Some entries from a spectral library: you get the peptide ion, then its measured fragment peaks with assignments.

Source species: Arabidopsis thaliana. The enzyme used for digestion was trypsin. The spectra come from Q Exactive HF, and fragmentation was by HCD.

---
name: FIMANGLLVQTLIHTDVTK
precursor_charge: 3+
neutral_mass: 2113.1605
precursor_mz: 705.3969
mz: [233.16, 120.08, 627.38, 261.16, 740.47, 301.94, 159.09, 630.27, 129.10, 136.08, 630.77, 301.99, 860.49, 700.36, 1259.52, 147.11, 480.70, 769.38, 487.29, 481.27, 130.09, 143.12, 927.51, 102.06, 304.13, 403.16, 260.20, 1372.62, 110.07, 183.15, 861.49, 1155.64, 452.25, 368.19, 813.44, 1039.61, 1254.72, 432.26, 565.74, 1367.76, 826.48, 459.24, 743.36, 187.07, 203.08, 175.12, 1027.56, 1137.64, 853.55, 820.94, 199.18, 314.87, 616.77, 104.05, 174.02, 201.12, 435.16, 233.58, 393.99, 336.01, 108.37, 123.60, 171.81]
i: [100, 96, 83, 47, 28, 28, 26, 22, 21, 13, 13, 12, 12, 12, 12, 11, 11, 11, 10, 10, 10, 9, 9, 9, 9, 9, 9, 9, 8, 8, 8, 8, 8, 8, 8, 8, 8, 7, 7, 7, 7, 7, 7, 7, 6, 6, 6, 6, 6, 6, 6, 6, 6, 6, 6, 6, 6, 5, 5, 5, 5, 5, 4]
ion: ["a2", "immonium F", null, "b2", null, null, null, null, "y1-H2O", null, null, null, null, "y6", null, "y1", null, null, null, null, "y1-NH3", null, "y17^2", null, null, null, null, null, "immonium H", null, null, "y10", null, null, "y7", null, "y11", null, null, "y12", "y15^2", null, null, null, null, null, "y9", "y10-H2O", null, null, null, null, null, "immonium M", null, null, null, null, null, null, null, null, null]
Reliability: very strong, 99%